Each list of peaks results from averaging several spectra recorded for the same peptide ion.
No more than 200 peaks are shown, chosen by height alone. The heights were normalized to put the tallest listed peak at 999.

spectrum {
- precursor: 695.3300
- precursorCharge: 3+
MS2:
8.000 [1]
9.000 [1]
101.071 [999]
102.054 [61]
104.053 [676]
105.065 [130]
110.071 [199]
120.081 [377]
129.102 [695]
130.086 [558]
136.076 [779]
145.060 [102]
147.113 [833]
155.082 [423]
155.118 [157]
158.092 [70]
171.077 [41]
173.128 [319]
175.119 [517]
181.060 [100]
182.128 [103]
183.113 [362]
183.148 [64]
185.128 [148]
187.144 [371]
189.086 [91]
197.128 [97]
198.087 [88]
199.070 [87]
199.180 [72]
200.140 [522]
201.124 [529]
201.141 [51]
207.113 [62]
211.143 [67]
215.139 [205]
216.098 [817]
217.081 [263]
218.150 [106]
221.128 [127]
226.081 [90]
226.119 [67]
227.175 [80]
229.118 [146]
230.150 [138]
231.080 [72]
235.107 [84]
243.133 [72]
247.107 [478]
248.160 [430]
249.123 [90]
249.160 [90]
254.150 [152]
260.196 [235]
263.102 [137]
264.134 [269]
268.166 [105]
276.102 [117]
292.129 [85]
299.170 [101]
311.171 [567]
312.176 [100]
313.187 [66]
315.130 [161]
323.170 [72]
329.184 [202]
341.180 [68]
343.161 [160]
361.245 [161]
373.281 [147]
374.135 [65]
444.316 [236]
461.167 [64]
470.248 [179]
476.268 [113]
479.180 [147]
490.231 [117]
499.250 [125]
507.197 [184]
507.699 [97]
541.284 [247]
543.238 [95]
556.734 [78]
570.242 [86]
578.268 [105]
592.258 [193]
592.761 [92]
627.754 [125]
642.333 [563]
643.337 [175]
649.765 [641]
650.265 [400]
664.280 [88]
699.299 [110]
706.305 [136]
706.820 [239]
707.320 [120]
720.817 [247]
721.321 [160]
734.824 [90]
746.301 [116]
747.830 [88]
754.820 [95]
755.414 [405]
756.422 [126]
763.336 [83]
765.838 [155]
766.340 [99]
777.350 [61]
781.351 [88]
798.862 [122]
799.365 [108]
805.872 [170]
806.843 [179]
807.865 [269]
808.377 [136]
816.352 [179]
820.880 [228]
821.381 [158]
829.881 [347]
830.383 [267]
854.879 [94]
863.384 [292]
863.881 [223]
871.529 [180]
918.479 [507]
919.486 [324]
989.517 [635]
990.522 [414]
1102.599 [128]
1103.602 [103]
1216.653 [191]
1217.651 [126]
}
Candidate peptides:
1. SGMSEF[Deamidated]DINIAYLTATGHR (0.99)
Formula: C90H138N24O31S; Intensity explained: 26%; Protein: Xaa-Pro dipeptidase (pepQ, P21165); Position in protein: 190-208
Fragment matches: 102.05: immonium E, 104.05: immonium M, 110.07: immonium H, 120.08: immonium F, 136.08: immonium Y, 145.06: b2, 158.09: y1-NH3, 175.12: y1, 276.10: b3, 299.17: int NIA, 343.16: int DIN, 470.25: y4, 541.28: y5, 642.33: y6, 643.34: y6 isotope, 755.41: y7, 756.42: y7 isotope, 918.48: y8, 919.49: y8 isotope, 989.52: y9, 990.52: y9 isotope, 1102.60: y10, 1103.60: y10 isotope, 1216.65: y11, 1217.65: y11 isotope

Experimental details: The specimen is from Escherichia coli. Fragment ions were generated by HCD.